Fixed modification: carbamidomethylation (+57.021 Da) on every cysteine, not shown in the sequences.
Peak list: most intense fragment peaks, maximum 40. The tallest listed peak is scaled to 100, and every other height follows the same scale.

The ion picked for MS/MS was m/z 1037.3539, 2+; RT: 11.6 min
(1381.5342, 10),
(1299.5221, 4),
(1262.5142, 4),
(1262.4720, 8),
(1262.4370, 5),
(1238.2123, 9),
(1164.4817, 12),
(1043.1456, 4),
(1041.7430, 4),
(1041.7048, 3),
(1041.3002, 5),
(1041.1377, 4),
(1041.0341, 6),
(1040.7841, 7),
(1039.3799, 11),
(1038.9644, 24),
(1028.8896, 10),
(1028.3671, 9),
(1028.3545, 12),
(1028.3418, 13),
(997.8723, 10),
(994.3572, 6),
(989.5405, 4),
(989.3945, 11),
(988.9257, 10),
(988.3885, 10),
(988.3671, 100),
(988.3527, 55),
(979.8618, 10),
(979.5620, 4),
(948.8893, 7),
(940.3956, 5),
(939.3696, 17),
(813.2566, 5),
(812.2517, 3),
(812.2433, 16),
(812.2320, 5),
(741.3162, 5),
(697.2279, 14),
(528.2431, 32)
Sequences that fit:
1) RES(ph)EDDPES(ph)EPDDHEK (60%)
2) other (40%)
Assignments: y4 528.2431, b5 697.2279, b6 812.2433, precursor-H3PO4(2+) 988.3671, precursor-H2O(2+) 1028.3418, y10-H3PO4 1164.4817, y10 1262.4720

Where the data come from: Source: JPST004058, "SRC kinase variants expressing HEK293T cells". The sample material stems from Homo sapiens. Conditions of this sample: strain: HEK293T; material: cell lysate; extract: TiO2 phosphopeptide enrichment; genotype: GFP only (control). The proteins were cleaved with trypsin.